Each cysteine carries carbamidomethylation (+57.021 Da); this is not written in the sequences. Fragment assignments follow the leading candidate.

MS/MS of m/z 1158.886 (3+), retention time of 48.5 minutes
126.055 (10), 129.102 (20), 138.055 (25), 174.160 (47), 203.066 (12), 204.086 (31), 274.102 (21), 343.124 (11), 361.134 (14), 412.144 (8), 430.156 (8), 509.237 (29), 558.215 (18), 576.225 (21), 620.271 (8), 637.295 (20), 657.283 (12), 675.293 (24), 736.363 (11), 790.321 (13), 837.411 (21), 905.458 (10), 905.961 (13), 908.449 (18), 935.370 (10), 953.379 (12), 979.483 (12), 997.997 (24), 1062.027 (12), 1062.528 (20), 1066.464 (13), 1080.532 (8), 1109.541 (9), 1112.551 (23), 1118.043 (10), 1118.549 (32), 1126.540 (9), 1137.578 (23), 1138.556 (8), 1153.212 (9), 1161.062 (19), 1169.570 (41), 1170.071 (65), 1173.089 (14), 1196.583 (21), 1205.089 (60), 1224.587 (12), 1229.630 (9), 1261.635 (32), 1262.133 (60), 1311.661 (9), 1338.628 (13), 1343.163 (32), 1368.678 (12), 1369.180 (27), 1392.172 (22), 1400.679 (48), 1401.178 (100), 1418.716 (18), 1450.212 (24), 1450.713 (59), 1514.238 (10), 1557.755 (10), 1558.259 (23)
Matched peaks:
y1-H2O+	129.102
b2+	203.066
b3+	274.102
b4-H2O+	343.124
b4+	361.134
b5-H2O+	430.156
y5+	509.237
b6-H2O+	558.215
b6+	576.225
y6-NH3+	620.271
y6+	637.295
b7-H2O+	657.283
b7+	675.293
y7+	736.363
b8+	790.321
y8+	837.411
y18++	905.458
y18++ 13C	905.961
y9+	908.449
b9-H2O+	935.370
b9+	953.379
y10+	979.483
y20++	997.997
y21++	1062.027
y11-H2O+	1062.528
b10+	1066.464
y11+	1080.532
y22++	1112.551
parent-NH3+++	1153.212
y23-NH3++	1161.062
y24-CH4SO++	1173.089
y24-NH3++	1196.583
y24++	1205.089
y13+	1224.587
y25-CH4SO++	1229.630
y25++	1261.635
y25++ 13C	1262.133
y14+	1338.628
y26++	1343.163
y27-CH4SO++	1368.678
y27-CH4SO++ 13C	1369.180
y27-NH3++	1392.172
y27++	1400.679
y27++ 13C	1401.178
y28++	1450.212
y28++ 13C	1450.713
y29++	1514.238
y30++	1557.755
y30++ 13C	1558.259
Rank 1: SDASSQVDYLANTQGQRTTLNSGTAATVQGTM(ox)GK
ID confidence: 99%
Modifications: oxidation on M32; Cleavages seen: 22 of 33; Precursor neutral mass: 3473.636 Da; Order taken from the database: S1-D2, A11-N12, G15-Q16, R17-L20, S22-G23, G30-K34

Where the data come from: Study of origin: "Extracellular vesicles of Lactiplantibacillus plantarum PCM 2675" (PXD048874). The sample: organism: Lactiplantibacillus plantarum; strain: PCM 2675; material: extracellular vesicles; medium: MRS agar. Peptides were generated by digestion with trypsin. MS/MS acquired on Q Exactive HF.